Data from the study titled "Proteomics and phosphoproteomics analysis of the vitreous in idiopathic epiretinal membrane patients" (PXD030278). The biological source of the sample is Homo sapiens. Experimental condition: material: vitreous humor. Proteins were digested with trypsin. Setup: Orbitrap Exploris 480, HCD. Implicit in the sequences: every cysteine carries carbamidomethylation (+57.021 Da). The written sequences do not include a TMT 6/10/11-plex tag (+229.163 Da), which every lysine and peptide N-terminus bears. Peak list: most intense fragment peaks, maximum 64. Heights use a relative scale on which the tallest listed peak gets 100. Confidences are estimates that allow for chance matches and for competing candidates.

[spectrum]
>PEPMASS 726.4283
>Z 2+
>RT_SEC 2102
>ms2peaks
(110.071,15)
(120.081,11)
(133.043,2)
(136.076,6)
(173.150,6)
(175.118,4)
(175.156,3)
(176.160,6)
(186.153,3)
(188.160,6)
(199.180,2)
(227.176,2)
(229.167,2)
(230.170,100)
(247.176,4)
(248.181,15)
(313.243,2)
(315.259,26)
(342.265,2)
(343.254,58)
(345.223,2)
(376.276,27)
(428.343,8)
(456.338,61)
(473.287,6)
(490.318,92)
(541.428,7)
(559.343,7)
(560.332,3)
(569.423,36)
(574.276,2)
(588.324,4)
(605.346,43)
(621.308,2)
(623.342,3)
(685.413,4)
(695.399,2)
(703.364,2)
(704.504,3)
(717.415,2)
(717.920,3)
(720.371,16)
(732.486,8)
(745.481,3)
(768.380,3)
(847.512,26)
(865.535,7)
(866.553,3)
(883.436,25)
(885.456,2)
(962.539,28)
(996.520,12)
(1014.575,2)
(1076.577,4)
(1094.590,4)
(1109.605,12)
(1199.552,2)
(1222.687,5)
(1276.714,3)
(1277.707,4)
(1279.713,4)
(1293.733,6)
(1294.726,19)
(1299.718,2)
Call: LLIYDN[Deamidated]NK
Certainty: near certain
Modifications: deamidation on N6; Elemental formula: C61[13C]8H112N12[15N]2O19; Precursor error: -1.2 ppm; Share of listed intensity explained: 77%; Precursor neutral mass: 1450.842 Da
Marked peaks: 376.28 [y1], 490.32 [y2], 605.35 [y3], 720.37 [y4], 883.44 [y5], 996.52 [y6], 1109.61 [y7], 343.25 [b1], 456.34 [b2], 569.42 [b3], 732.49 [b4], 847.51 [b5], 962.54 [b6], 1076.58 [b7], 473.29 [y2-17], 588.32 [y3-17], 315.26 [a1], 428.34 [a2], 541.43 [a3], 717.92 [p-17(2+)], 199.18 [LI-28 internal], 227.18 [LI internal], 136.08 [immonium Y], 230.17 [tag ion]